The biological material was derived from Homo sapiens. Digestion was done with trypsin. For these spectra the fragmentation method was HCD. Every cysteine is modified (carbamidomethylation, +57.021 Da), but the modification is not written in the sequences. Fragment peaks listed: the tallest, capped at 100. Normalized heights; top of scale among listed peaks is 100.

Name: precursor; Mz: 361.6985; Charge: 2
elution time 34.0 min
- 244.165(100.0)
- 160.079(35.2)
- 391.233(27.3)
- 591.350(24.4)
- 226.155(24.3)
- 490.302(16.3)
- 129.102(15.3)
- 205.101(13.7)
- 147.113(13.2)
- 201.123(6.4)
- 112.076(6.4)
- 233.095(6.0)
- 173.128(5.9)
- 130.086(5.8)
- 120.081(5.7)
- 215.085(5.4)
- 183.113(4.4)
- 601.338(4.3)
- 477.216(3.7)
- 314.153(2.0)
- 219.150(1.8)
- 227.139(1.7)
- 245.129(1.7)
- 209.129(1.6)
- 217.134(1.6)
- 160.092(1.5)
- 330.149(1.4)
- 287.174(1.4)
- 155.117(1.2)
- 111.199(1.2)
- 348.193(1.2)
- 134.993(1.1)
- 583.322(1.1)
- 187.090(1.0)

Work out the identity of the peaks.
m/z 147.113: y1 +K
m/z 244.165: y2 +P
m/z 391.233: y3 +F
m/z 490.302: y4 +V
m/z 591.350: y5 +T
m/z 233.095: b2 +MT
m/z 129.102: y1-H2O
m/z 130.086: y1-NH3
m/z 226.155: y2-H2O
m/z 227.139: y2-NH3
m/z 287.174: y5-H2O²⁺
m/z 215.085: b2-H2O
m/z 314.153: b3-H2O
m/z 205.101: a2
m/z 173.128: internal-TV-CO
m/z 183.113: internal-TV-H2O
m/z 201.123: internal-TV
m/z 217.134: internal-FP-CO
m/z 245.129: internal-FP
m/z 348.193: internal-TVF
m/z 120.081: imm. F

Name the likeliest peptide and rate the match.
MTVFPK
Chance of being right: 0.99

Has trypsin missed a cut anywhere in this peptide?
No, none.

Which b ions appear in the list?
b2.

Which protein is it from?
Serine/threonine-protein kinase PLK4 (PLK4, O00444), residues 322 to 327.